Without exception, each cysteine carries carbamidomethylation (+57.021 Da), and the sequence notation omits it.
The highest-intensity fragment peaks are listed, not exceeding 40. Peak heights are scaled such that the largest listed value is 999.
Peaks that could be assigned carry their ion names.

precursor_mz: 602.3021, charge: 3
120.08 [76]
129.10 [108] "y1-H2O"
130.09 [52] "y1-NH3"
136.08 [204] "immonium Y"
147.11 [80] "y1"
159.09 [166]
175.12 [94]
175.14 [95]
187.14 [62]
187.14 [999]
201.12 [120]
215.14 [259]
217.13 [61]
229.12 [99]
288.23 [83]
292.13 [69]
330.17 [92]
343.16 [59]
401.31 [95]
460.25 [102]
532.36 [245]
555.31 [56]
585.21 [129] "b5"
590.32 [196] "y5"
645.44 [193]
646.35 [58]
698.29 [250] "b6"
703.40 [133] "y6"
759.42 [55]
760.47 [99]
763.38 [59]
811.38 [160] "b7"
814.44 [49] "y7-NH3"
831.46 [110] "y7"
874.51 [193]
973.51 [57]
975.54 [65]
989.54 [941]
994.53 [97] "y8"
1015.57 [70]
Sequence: DHM[Oxidation]GQLLYQLVQSEK 99%
Mods: oxidation on M3
Formula: C78H125N21O26S
Theoretical neutral mass: 1803.8825 Da
Bond coverage: 7 of 14
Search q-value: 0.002
Protein match: Eukaryotic translation initiation factor 4 gamma 3 (EIF4G3, O43432)
Protein's organism: Homo sapiens
Neutral mass: 1803.884 Da
Residues whose order the peaks leave open: D1-Q5, V11-E14

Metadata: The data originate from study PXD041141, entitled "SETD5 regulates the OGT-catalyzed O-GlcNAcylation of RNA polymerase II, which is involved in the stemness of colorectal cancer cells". Sample from Homo sapiens. Sample conditions: strain: HEK293T; material: cells, anti-FLAG immunoprecipitate (SETD5 gel band); genotype: Flag-SETD5 and OGT overexpression; treatment: Thiamet-G (OGA inhibitor); extract: anti-FLAG immunoprecipitation, in-gel tryptic digest. The proteins were cleaved with trypsin. These are HCD spectra acquired on Orbitrap Fusion Lumos.